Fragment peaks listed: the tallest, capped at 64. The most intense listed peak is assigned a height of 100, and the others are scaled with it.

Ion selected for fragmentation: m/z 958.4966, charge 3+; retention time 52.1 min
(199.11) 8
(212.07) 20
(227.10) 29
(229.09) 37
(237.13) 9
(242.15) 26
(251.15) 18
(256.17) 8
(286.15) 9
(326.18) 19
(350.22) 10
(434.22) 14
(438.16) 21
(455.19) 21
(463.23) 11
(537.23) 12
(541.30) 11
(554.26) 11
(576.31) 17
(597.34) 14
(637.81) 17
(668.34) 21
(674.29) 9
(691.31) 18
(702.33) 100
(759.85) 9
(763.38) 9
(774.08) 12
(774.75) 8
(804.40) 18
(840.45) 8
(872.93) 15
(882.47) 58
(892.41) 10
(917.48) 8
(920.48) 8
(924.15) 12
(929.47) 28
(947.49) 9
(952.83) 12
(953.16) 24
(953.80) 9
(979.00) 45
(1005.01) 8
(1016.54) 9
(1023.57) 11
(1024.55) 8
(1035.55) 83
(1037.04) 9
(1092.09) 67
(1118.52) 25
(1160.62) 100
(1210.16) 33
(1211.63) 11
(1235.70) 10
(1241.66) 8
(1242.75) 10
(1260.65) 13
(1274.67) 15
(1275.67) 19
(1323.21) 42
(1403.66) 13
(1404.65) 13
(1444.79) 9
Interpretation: NNPEVHLIVLLIDERPEEVTEMQR
Match confidence: 99%
Mods: none | Elemental formula: C124H205N35O41S | Theoretical neutral mass: 2872.4753 Da | Precursor error: -2.5 ppm | Explained intensity: 78% | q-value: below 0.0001 | Observed mass: 2872.468 Da
Assigned peaks: 434.22 is y3; 763.38 is y6; 892.41 is y7; 1118.52 is y9; 637.81 is y10++; 1403.66 is y11; 702.33 is y11++; 759.85 is y12++; 872.93 is y14++; 929.47 is y15++; 979.00 is y16++; 1035.55 is y17++; 1092.09 is y18++; 1160.62 is y19++; 1210.16 is y20++; 1274.67 is y21++; 1323.21 is y22++; 882.47 is y22+++; 229.09 is b2; 455.19 is b4; 554.26 is b5; 691.31 is b6; 804.40 is b7; 917.48 is b8; 1016.54 is b9; 286.15 is y2-NH3; 920.48 is y15-H2O++; 212.07 is b2-NH3; 438.16 is b4-NH3; 537.23 is b5-NH3; 674.29 is b6-NH3; 1211.63 is b21-H2O++; 952.83 is precursor-NH3+++; 199.11 is internal-PE-CO; 227.10 is internal-PE; 237.13 is internal-VH; 251.15 is internal-HL; 350.22 is internal-VHL; 463.23 is internal-PEVH; 576.31 is internal-PEVHL; 1404.65 is y11 13C

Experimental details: Cleavage enzyme: trypsin. Analysis was carried out on Q Exactive.